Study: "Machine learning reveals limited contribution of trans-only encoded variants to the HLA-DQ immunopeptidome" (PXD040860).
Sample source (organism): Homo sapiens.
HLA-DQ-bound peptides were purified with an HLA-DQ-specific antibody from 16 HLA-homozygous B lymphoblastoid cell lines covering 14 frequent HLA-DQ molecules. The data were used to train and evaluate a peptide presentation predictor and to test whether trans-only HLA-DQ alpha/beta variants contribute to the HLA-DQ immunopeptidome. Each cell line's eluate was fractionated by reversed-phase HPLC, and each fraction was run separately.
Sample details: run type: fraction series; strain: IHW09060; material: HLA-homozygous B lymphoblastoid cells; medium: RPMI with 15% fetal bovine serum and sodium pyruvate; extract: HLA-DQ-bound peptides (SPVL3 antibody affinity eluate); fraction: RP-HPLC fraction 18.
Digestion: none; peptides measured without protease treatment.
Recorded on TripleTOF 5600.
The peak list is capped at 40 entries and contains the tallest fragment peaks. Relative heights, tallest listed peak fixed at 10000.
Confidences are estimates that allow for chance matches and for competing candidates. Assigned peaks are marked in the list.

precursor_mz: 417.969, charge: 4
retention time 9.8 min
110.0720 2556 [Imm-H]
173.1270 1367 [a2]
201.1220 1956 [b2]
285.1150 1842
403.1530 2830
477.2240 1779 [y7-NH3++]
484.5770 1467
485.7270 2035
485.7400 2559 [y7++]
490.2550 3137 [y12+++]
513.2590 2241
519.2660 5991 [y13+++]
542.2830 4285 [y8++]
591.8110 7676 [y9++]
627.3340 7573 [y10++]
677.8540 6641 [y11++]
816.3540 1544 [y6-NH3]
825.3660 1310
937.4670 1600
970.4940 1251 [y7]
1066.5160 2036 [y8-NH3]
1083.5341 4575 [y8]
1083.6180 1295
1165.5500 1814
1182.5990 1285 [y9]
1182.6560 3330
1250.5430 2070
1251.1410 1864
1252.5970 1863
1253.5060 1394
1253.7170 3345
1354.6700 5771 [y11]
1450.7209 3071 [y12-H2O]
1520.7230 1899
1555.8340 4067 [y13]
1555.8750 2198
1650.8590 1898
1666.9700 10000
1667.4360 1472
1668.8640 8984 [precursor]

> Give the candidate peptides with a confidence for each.
LSNTAVLHQMRRDQ
Probability correct: 0.99

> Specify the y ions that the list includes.
y7, y8, y9, y10, y11, y12 and y13.

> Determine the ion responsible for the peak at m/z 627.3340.
That's y10++ at m/z 627.3340, in other words the last 10 residues (AVLHQMRRDQ), charge 2+.

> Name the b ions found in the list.
b2.

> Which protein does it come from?
Carbohydrate sulfotransferase 11 (CHST11, Q9NPF2), residues 71 to 84.